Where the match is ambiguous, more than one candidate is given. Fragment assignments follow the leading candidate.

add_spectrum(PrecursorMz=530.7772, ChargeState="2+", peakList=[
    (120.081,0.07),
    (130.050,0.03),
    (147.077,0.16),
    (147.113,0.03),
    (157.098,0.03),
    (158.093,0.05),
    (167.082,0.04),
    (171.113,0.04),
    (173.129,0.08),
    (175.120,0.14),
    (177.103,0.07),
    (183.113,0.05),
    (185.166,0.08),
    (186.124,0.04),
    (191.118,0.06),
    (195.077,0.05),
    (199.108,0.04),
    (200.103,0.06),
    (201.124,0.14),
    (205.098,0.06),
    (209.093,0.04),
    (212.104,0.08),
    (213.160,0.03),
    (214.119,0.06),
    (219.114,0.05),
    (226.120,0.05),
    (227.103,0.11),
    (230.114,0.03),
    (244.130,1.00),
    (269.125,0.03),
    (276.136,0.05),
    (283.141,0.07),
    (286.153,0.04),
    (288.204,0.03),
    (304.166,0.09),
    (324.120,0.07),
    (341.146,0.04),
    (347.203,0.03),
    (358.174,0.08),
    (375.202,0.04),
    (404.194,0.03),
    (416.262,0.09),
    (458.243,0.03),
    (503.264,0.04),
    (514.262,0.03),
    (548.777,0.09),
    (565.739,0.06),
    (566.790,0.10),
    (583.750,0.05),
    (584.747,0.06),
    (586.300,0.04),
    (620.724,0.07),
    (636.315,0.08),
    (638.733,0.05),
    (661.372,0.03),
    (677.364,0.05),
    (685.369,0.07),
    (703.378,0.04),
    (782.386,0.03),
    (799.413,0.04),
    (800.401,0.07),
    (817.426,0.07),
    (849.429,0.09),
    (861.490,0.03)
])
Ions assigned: {"147.077": "y(1) +Q", "244.130": "y(2) +P", "358.174": "y(3) +N", "157.098": "b(2) +VG", "304.166": "b(3) +F", "375.202": "b(4) +A", "503.264": "b(5) +Q", "703.378": "b(7) +TV", "817.426": "b(8) +N", "130.050": "y(1)-NH3", "226.120": "y(2)-H2O", "227.103": "y(2)-NH3", "341.146": "y(3)-NH3", "286.153": "b(3)-H2O", "586.300": "b(6)-H2O", "685.369": "b(7)-H2O", "799.413": "b(8)-H2O", "800.401": "b(8)-NH3", "173.129": "internal TV-CO", "177.103": "internal GF-CO", "183.113": "internal TV-H2O", "186.124": "internal VN-CO", "191.118": "internal FA-CO", "200.103": "internal AQ", "201.124": "internal TV", "205.098": "internal GF", "212.104": "internal NP", "214.119": "internal VN", "219.114": "internal FA", "230.114": "internal QT", "276.136": "internal GFA", "404.194": "internal GFAQ", "120.081": "imm F"}
Leading candidate: VGFAQTVNPQ
How sure: 0.99
Formula: C47H73N13O15; Theoretical neutral mass: 1059.5349 Da; Precursor mass error: +4.7 ppm; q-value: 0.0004; Stretches of unproven order: V1-G2, T6-V7

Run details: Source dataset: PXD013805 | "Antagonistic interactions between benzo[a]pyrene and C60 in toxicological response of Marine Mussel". Taxonomy: Mytilus galloprovincialis. Sample conditions: material: digestive gland. The peptides come from proteins digested with trypsin. Instrument of acquisition: LTQ Orbitrap Velos.